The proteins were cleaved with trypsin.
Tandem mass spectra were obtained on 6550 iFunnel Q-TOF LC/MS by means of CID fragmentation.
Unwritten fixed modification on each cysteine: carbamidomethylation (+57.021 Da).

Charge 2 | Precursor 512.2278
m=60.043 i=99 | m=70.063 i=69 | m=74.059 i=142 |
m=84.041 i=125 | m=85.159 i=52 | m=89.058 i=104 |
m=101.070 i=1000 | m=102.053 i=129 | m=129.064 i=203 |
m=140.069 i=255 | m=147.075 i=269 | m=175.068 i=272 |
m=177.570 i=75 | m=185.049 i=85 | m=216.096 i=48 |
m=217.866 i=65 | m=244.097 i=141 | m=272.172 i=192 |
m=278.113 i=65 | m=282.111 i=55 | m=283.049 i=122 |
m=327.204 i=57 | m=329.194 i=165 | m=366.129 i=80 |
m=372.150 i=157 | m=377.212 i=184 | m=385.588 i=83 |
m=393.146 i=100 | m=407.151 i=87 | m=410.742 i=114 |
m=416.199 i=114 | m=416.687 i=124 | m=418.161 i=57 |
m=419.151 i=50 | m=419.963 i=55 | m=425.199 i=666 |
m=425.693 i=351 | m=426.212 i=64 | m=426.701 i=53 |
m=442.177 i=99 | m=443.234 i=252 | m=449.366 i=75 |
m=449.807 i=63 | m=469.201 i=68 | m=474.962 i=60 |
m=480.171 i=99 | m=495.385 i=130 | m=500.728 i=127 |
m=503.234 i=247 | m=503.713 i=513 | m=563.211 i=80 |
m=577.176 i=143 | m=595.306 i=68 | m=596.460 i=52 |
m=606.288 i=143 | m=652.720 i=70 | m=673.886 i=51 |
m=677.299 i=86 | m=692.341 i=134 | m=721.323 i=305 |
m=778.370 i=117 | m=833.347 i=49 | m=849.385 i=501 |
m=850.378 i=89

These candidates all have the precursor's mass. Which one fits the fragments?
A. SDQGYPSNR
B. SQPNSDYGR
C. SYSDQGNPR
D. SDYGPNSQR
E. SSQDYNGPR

Option E: SSQDYNGPR.

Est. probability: 99%
Interpreted peaks: 272.172 -> y2+ +PR, 329.194 -> y3+ +G, 443.234 -> y4+ +N, 606.288 -> y5+ +Y, 721.323 -> y6+ +D, 849.385 -> y7+ +Q, 425.199 -> y7++, 175.068 -> b2+ +SS, 418.161 -> b4+ +QD, 426.212 -> y4-NH3+, 416.687 -> y7-NH3++, 563.211 -> b5-H2O+, 60.043 -> a1+, 147.075 -> a2+, 503.713 -> parent-NH3++, 70.063 -> imm. P, 101.070 -> imm. Q